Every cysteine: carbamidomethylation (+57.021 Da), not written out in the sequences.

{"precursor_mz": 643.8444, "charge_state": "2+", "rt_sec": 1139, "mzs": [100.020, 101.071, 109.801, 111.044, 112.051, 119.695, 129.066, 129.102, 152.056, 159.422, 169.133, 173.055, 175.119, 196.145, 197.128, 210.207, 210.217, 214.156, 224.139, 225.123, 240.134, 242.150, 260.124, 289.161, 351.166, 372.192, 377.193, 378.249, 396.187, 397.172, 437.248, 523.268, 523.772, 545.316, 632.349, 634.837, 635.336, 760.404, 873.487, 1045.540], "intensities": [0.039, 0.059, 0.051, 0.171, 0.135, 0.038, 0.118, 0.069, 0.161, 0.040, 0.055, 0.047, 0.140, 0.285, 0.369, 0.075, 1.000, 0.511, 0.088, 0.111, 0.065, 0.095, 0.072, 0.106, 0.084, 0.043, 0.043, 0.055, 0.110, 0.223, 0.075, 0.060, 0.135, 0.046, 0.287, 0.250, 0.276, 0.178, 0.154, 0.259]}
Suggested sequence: QIGDLQSQKNR (prob. 0.99)
Theoretical neutral mass: 1285.6739 Da | Bond coverage: 7 of 10 | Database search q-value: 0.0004 | Neutral mass: 1285.674 Da
Interpreted peaks: 214.16 [a2], 632.35 [y5], 635.34 [p-NH3²⁺], 1045.54 [y9], 634.84 [p-H2O²⁺], 397.17 [b4-NH3], 760.40 [y6], 873.49 [y7], 175.12 [y1], 225.12 [b2-NH3], 396.19 [b4-H2O], 289.16 [y2], 242.15 [b2], 224.14 [b2-H2O], 437.25 [y7²⁺], 523.27 [y9²⁺], 101.07 [a1], 173.06 [int GD], 545.32 [y4], 372.19 [y6-NH3²⁺]

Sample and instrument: The sample was prepared from Macrostomum lignano. Conditions of this sample: strain: DV1. Enzymatic digestion was performed using trypsin. The spectra come from Q Exactive, and fragmentation was by HCD.